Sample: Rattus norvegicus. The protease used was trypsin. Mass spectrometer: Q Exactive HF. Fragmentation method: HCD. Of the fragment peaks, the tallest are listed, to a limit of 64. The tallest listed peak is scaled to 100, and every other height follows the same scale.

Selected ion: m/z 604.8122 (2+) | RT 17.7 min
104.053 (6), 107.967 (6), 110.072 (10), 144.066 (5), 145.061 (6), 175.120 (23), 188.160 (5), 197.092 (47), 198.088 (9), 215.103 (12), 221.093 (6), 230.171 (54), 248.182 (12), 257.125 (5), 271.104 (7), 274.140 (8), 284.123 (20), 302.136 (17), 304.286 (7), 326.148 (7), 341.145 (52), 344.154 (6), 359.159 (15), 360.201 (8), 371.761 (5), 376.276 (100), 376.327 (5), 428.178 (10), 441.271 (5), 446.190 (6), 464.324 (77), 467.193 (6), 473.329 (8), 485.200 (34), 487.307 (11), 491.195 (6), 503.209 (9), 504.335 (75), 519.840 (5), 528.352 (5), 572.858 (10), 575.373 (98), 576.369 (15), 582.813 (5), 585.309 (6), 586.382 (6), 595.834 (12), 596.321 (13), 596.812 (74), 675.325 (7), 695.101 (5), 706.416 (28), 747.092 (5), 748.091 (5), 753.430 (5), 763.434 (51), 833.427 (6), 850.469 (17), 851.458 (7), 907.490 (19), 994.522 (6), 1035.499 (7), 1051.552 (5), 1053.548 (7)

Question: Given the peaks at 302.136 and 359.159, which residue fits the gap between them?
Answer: Measured gap 57.023 versus residue mass 57.021: a match to glycine (G).

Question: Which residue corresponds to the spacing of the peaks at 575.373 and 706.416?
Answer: The spacing comes out at 131.043. That corresponds to methionine (M), residue mass 131.040.

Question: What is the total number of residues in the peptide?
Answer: Residue count: 10.

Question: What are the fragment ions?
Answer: M immonium = 104.05 | b1 = 144.07 | SG internal = 145.06 | b2-H2O = 197.09 | b2 = 215.10 | whole tag = 230.17 | a3 = 274.14 | b3-H2O = 284.12 | b3 = 302.14 | b4-H2O = 341.15 | b4 = 359.16 | y1 = 376.28 | b5-H2O = 428.18 | b5 = 446.19 | b6-H2O = 485.20 | y2-NH3 = 487.31 | b6 = 503.21 | y2 = 504.34 | y3 = 575.37 | y4 = 706.42 | y5 = 763.43 | y6 = 850.47 | y7 = 907.49 | y8 = 994.52

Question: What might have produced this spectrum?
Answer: (+42.01)-TASGSGMAQK(+229.16)
Probability: 99%
Competing matches: none

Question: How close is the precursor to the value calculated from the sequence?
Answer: Compared with the calculated m/z (604.8108), the error amounts to +2.4 ppm.

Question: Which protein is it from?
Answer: COP9 signalosome complex subunit 5 (Cops5, F7EUU4), residues 57 to 66.

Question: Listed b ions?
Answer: b1, b2, b3, b4, b5 and b6.